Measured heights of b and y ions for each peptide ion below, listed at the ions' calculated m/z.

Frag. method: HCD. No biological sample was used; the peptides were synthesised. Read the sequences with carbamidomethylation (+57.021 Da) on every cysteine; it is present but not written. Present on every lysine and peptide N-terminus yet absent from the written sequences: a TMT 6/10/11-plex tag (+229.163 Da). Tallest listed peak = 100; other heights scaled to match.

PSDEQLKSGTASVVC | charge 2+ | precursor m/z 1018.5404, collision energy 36
179.048:16 <y1+>, 278.117:11 <y2+>, 414.255:3 <b2+>, 529.282:59 <b3+>, 628.866:15 <b7++>, 658.325:7 <b4+>,
672.382:10 <b8++>, 700.893:9 <b9++>, 751.417:22 <b10++>, 786.383:6 <b5+>, 786.935:31 <b11++>, 830.451:100 <b12++>,
879.986:59 <b13++>, 899.467:6 <b6+>, 929.520:40 <b14++>, 1137.614:3 <y9+>, 1256.725:2 <b7+>, 1507.799:3 <y12+>

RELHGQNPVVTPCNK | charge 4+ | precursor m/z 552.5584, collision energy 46
317.517:1 <b6+++>, 325.678:1 <y3++>, 355.531:3 <b7+++>, 374.205:6 <y4++>, 376.276:9 <y1+>, 383.232:6 <b4++>,
386.271:2 <b1+>, 387.882:1 <b8+++>, 411.743:8 <b5++>, 475.772:22 <b6++>, 490.319:17 <y2+>, 515.314:2 <b2+>,
532.794:100 <b7++>, 573.305:2 <b13+++>, 581.320:20 <b8++>, 628.398:1 <b3+>, 630.854:5 <b9++>, 650.349:17 <y3+>,
747.402:14 <y4+>, 765.457:2 <b4+>, 822.478:2 <b5+>, 848.450:1 <y5+>, 950.537:1 <b6+>, 1064.580:3 <b7+>

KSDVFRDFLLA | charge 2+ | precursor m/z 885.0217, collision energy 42
203.139:12 <y2+>, 587.428:26 <b1+>, 596.366:17 <b6++>, 653.880:55 <b7++>, 727.414:14 <b8++>, 734.420:14 <y6+>,
789.487:100 <b3+>, 881.488:14 <y7+>, 888.555:14 <b4+>, 980.556:76 <y8+>, 1035.624:12 <b5+>, 1095.583:12 <y9+>,
1182.615:19 <y10+>

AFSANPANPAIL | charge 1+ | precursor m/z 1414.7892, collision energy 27
301.207:2 <b1+>, 413.276:4 <y4+>, 448.276:4 <b2+>, 527.319:1 <y5+>, 535.308:4 <b3+>, 606.345:11 <b4+>,
695.409:13 <y7+>, 720.388:54 <b5+>, 809.452:3 <y8+>, 817.441:5 <b6+>, 888.478:28 <b7+>, 1002.521:100 <b8+>,
1099.573:4 <b9+>, 1114.589:2 <y11+>, 1170.610:22 <b10+>, 1283.695:33 <b11+>

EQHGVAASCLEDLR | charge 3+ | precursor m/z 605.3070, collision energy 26
175.119:5 <y1+>, 288.203:49 <y2+>, 312.669:23 <b3++>, 341.180:100 <b4++>, 359.213:5 <b1+>, 390.714:82 <b5++>,
403.230:3 <y3+>, 426.232:80 <b6++>, 446.713:3 <y7++>, 461.751:37 <b7++>, 487.271:10 <b2+>, 505.267:14 <b8++>,
517.750:2 <y9++>, 532.273:9 <y4+>, 585.282:8 <b9++>, 595.795:1 <y11++>, 624.330:13 <b3+>, 641.824:4 <b10++>,
645.357:13 <y5+>, 664.325:2 <y12++>, 681.352:7 <b4+>, 706.346:5 <b11++>, 763.859:47 <b12++>, 780.420:6 <b5+>,
805.387:17 <y6+>, 820.401:2 <b13++>, 851.457:5 <b6+>, 892.419:41 <y7+>, 922.494:4 <b7+>, 963.456:36 <y8+>,
1009.526:2 <b8+>, 1034.494:59 <y9+>, 1133.562:8 <y10+>, 1190.583:10 <y11+>

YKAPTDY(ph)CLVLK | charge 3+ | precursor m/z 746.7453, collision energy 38
375.749:28 <b2++>, 376.276:77 <y1+>, 393.234:16 <b1+>, 411.268:43 <b3++>, 459.794:3 <b4++>, 489.360:80 <y2+>,
510.318:12 <b5++>, 567.832:100 <b6++>, 588.428:43 <y3+>, 689.346:10 <b7++>, 701.512:16 <y4+>, 750.491:12 <b2+>,
769.362:21 <b8++>, 821.529:10 <b3+>, 825.904:12 <b9++>, 875.438:6 <b10++>, 923.501:2 <y11++>, 1104.573:5 <y6+>,
1134.656:3 <b6+>, 1219.599:1 <y7+>, 1417.700:1 <y9+>

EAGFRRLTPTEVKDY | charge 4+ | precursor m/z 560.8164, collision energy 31
297.108:40 <y2+>, 359.213:40 <b1+>, 496.610:100 <b11+++>, 529.633:40 <b12+++>, 628.018:60 <y14+++>, 648.719:40 <b13+++>,
654.366:60 <y3+>, 753.434:20 <y4+>

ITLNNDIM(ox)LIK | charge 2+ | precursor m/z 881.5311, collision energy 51
343.254:100 <b1+>, 376.276:52 <y1+>, 444.302:87 <b2+>, 489.360:20 <y2+>, 557.386:26 <b3+>, 602.444:9 <y3+>,
671.429:23 <b4+>, 785.472:9 <b5+>, 900.499:46 <b6+>, 1013.583:4 <b7+>

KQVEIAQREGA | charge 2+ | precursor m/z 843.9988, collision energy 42
432.220:22 <y4+>, 528.845:90 <b5++>, 560.279:12 <y5+>, 564.363:51 <b6++>, 587.428:88 <b1+>, 628.392:33 <b7++>,
631.316:39 <y6+>, 706.443:22 <b8++>, 715.487:57 <b2+>, 744.400:78 <y7+>, 814.555:37 <b3+>, 873.442:16 <y8+>,
943.598:100 <b4+>, 972.511:22 <y9+>, 1056.682:39 <b5+>, 1100.569:45 <y10+>, 1127.719:27 <b6+>, 1255.777:14 <b7+>

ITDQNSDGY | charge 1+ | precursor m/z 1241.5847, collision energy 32
343.254:34 <b1+>, 444.302:16 <b2+>, 559.329:100 <b3+>, 687.387:25 <b4+>, 801.430:24 <b5+>, 888.462:10 <b6+>,
1003.489:48 <b7+>, 1060.511:9 <b8+>

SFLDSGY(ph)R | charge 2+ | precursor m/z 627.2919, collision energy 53
175.119:100 <y1+>, 317.202:93 <b1+>, 418.149:8 <y2+>, 464.271:69 <b2+>, 475.170:12 <y3+>, 562.202:74 <y4+>,
577.355:19 <b3+>, 677.229:5 <y5+>, 692.382:48 <b4+>, 779.414:6 <b5+>, 790.313:3 <y6+>

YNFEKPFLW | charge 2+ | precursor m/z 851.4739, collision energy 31
318.181:6 <y2+>, 393.234:17 <b1+>, 507.276:15 <b2+>, 562.302:10 <y4+>, 570.826:61 <b5++>, 619.353:7 <b6++>,
654.345:8 <b3+>, 692.887:60 <b7++>, 749.429:100 <b8++>, 783.387:30 <b4+>, 919.560:21 <y5+>, 1048.603:11 <y6+>,
1140.645:20 <b5+>, 1195.671:10 <y7+>, 1309.714:18 <y8+>

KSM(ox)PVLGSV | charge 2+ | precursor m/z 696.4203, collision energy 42
118.086:38 <y1+>, 205.118:86 <y2+>, 262.140:19 <y3+>, 375.224:10 <y4+>, 459.778:48 <b4++>, 509.312:100 <b5++>,
565.854:19 <b6++>, 571.345:10 <y6+>, 587.428:52 <b1+>, 594.365:14 <b7++>, 674.460:48 <b2+>, 821.496:10 <b3+>

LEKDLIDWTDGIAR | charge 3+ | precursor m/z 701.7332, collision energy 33
175.119:19 <y1+>, 246.156:2 <y2+>, 343.254:5 <b1+>, 415.281:4 <b3++>, 416.262:70 <y4+>, 472.297:11 <b2+>,
472.794:83 <b4++>, 529.337:22 <b5++>, 531.289:2 <y5+>, 585.879:26 <b6++>, 632.336:4 <y6+>, 643.392:100 <b7++>,
736.432:7 <b8++>, 786.956:4 <b9++>, 816.451:3 <y12++>, 818.416:30 <y7+>, 844.469:49 <b10++>, 872.980:16 <b11++>,
880.973:4 <y13++>, 929.522:6 <b12++>, 933.442:8 <y8+>, 965.040:8 <b13++>, 1046.526:4 <y9+>, 1159.611:10 <y10+>